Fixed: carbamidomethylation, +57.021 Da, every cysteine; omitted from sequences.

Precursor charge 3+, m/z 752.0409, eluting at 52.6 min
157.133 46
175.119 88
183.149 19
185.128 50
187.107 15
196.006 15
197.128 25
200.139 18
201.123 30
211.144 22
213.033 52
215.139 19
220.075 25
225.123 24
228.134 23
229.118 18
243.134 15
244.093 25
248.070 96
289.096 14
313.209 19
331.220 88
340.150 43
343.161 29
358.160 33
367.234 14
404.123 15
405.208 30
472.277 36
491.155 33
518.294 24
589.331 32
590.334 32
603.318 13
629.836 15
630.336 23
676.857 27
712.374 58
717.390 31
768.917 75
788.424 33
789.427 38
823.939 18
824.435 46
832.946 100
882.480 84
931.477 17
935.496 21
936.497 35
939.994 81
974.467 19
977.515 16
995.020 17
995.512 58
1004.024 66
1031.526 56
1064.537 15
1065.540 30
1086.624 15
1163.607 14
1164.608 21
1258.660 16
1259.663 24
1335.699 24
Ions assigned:
m/z 175.119: y1+
m/z 331.220: y2+
m/z 676.857: y11++
m/z 712.374: y12++
m/z 768.917: y13++
m/z 832.946: y14++
m/z 882.480: y15++
m/z 939.994: y16++
m/z 1004.024: y17++
m/z 248.070: b2+
m/z 491.155: b4+
m/z 313.209: y2-H2O+
m/z 823.939: y14-H2O++
m/z 824.435: y14-NH3++
m/z 931.477: y16-NH3++
m/z 995.020: y17-H2O++
m/z 995.512: y17-NH3++
m/z 220.075: a2+
m/z 157.133: int LA-CO
m/z 185.128: int LA
m/z 200.139: int VQ-CO
m/z 228.134: int VQ
m/z 244.093: int QD
m/z 289.096: int CQ
m/z 343.161: int QDV
m/z 404.123: int CQD
Candidate: SCQDVQLATFLNGFINDRR
Estimated confidence: 99%
Modified residues: only the fixed ones
Molecular formula: C96H152N30O31S
Calculated mass: 2253.0960 Da
Error: +2.1 ppm
Backbone bonds with an ion: 9 of 18
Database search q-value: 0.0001
Protein: DUF1456 domain-containing protein (VSAL_I1323, B6EKC4)
Residues: 51-69
Order not shown by the fragments: S1-C2, T9-D17
Looks chimeric with: ELDIPLSMMPEVK (2+, m/z 751.39): b2+ 243.134, b3+ 358.160, y4+ 472.277, y5+ 603.318, y9+ 1031.526

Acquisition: Species: Aliivibrio salmonicida LFI1238. Sample conditions: strain: LFI1238; medium: minimal medium with 1% beta-chitin as sole carbon source; time: mid-exponential phase. The proteins underwent trypsin digestion. Fragmentation: HCD; instrument: Q Exactive.